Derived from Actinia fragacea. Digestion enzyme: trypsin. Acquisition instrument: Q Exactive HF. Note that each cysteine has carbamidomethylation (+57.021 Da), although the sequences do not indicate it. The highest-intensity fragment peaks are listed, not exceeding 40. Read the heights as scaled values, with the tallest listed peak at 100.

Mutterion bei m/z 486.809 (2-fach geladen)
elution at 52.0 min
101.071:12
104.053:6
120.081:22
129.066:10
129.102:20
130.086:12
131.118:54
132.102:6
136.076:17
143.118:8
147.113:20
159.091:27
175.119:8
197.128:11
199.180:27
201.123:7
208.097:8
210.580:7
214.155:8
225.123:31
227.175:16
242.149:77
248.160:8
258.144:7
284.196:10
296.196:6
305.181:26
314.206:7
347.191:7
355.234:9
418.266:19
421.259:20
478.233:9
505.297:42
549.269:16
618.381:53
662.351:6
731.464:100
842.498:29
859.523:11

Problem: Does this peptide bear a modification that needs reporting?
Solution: No, none to report.

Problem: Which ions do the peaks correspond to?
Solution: 147.113 [y(1) +K], 248.160 [y(2) +T], 305.181 [y(3) +G], 418.266 [y(4) +L], 505.297 [y(5) +S], 618.381 [y(6) +L], 731.464 [y(7) +I], 859.523 [y(8) +Q], 242.149 [b(2) +LQ], 355.234 [b(3) +I], 129.102 [y(1)-H2O], 130.086 [y(1)-NH3], 201.123 [y(4)-NH3++], 842.498 [y(8)-NH3], 421.259 [y(8)-H2O++], 225.123 [b(2)-NH3], 214.155 [a(2)], 199.180 [int. IL-CO], 227.175 [int. IL], 258.144 [int. SLG], 296.196 [int. ILS-H2O], 314.206 [int. ILS], 101.071 [imm. Q]

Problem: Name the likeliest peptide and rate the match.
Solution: LQILSLGTK [99%]

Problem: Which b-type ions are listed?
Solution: b2 and b3.

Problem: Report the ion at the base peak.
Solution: The ion y(7) accounts for m/z 731.464: the last 7 residues (ILSLGTK), charge 1+.

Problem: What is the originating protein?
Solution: AP-3 complex subunit beta (LOC116301072, A0A6P8IGS1, Actinia tenebrosa), residues 528 to 536.